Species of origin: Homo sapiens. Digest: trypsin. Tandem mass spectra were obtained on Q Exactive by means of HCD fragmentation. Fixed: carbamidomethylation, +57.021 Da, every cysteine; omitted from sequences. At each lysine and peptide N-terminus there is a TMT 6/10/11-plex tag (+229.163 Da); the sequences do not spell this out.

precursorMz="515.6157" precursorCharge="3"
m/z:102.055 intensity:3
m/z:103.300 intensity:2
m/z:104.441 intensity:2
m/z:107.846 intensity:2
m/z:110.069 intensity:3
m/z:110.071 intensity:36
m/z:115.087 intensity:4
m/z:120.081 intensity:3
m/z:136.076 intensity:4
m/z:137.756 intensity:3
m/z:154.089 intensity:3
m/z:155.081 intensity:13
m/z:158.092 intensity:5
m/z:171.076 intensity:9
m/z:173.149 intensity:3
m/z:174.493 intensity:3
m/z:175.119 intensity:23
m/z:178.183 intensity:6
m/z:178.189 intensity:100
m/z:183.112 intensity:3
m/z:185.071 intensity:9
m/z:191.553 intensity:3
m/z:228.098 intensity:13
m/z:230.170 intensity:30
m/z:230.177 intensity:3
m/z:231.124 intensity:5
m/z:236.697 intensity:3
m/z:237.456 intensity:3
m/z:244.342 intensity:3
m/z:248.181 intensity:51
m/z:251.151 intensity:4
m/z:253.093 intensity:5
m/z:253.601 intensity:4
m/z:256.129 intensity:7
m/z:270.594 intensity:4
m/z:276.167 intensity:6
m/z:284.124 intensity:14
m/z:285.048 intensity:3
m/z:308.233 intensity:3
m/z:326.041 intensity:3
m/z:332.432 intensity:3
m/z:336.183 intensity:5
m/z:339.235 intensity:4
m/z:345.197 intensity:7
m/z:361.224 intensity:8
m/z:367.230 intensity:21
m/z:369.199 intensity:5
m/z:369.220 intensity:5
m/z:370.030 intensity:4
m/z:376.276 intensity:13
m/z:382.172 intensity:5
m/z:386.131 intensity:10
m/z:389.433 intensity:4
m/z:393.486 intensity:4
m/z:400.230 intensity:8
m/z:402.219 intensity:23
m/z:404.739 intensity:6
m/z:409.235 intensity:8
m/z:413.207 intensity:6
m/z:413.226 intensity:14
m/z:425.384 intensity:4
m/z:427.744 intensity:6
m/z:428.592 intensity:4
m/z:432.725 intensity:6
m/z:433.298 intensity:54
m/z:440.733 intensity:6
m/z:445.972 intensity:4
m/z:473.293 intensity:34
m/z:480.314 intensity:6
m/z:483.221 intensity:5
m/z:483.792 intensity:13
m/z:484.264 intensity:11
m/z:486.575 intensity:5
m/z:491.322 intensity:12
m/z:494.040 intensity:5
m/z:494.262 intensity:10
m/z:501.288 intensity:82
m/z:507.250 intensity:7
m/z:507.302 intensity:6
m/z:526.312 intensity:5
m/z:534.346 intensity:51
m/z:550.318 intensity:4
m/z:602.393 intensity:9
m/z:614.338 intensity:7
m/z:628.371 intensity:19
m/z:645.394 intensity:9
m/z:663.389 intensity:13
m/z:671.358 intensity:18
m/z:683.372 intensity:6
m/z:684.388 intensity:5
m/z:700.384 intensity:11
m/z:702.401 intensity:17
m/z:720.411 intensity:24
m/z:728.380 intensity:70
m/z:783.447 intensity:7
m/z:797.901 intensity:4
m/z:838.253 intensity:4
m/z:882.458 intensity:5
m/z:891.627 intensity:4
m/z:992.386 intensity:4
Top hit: DGVP[Oxidation]GGPGETGK
Confidence: high
Competing matches: nothing close
PTMs: oxidation on P4
Chemical formula: C60[13C]8H111N15[15N]2O23
Calculated monoisotopic mass: 1543.8248 Da
Precursor mass error: +0.3 ppm
Explained intensity: 44%
Bonds covered: 11 of 11
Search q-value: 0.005
From protein: Collagen alpha-3(VI) chain (COL6A3, P12111)
Location: 2185-2196
Species: Homo sapiens
Neutral mass: 1543.825 Da
Order taken from the database: none
Peak identities:
  501.288 b3+
  728.380 b6+
  433.298 y2+
  534.346 y3+
  473.293 a3+
  230.170 intact tag
  720.411 y5+
  402.219 b2+
  671.358 b5+
  702.401 y5-H2O+
  284.124 int PGE
  376.276 y1+
  663.389 y4+
  228.098 int P[Oxidation]GG
  700.384 a6+
  400.230 y6-H2O++
  409.235 y6++
  345.197 b1+
  614.338 b4+
  382.172 int P[Oxidation]GGPG
  882.458 b8+
  102.055 imm(E)